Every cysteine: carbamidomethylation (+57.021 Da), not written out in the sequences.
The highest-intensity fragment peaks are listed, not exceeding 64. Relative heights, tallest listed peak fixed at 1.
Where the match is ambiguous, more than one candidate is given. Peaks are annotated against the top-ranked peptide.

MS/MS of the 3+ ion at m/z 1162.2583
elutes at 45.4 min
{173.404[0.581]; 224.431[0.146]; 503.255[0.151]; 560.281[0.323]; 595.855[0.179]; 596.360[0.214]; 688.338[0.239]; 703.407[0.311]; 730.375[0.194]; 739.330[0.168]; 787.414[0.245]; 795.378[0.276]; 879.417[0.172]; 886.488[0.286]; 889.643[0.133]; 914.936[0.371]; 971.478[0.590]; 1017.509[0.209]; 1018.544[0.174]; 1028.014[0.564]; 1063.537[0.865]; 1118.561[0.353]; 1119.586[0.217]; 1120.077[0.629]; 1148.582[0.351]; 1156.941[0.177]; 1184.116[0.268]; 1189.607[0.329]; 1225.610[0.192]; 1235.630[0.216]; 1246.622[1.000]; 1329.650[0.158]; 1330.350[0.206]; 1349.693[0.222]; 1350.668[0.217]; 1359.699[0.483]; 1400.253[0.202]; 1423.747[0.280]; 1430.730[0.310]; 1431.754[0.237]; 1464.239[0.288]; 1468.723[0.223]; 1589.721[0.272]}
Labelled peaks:
503.255: y(5)
560.281: y(6) +G
688.338: y(7) +Q
787.414: y(8) +V
886.488: y(9) +V
1017.509: y(10) +M
1118.561: y(11) +T
1189.607: y(12) +A
1246.622: y(13) +G
1359.699: y(14) +L
1430.730: y(15) +A
1589.721: b(18)
795.378: b(18)^2+
879.417: b(20)^2+ +PA
914.936: b(21)^2+ +A
971.478: b(22)^2+ +L
1028.014: b(23)^2+ +L
1063.537: b(24)^2+ +A
1120.077: b(25)^2+ +L
1148.582: b(26)^2+ +G
1184.116: b(27)^2+ +A
1349.693: b(30)^2+ +TMV
1225.610: b(28)-H2O^2+
Candidate: HAGTIGGSTAHGDGAADLPAALLALGATMVVQGPSGSR, probability 90%
Calculated mass: 3483.7529 Da
Matched intensity: 66%
Bond coverage: 15 of 37
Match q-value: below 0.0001
Neutral mass: 3483.753 Da

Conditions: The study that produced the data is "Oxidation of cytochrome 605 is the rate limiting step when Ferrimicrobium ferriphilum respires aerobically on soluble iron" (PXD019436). Derived from Ferrimicrobium acidiphilum DSM 19497. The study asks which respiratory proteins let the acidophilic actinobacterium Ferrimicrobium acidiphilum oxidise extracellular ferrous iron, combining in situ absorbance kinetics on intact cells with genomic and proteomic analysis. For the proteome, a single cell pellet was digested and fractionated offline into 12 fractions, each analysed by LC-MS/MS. Cells lysed in 1% SDS with sonication, reduced with TCEP, alkylated with iodoacetamide, chloroform-methanol precipitated, trypsin digested, SepPak cleaned, basic reverse phase fractionated into 12 fractions; nano C18 LC on Orbitrap Fusion, DDA HCD. Experimental condition: strain: DSM 19497; material: cells. The proteins underwent trypsin digestion. MS/MS on Orbitrap Fusion, fragmentation by HCD.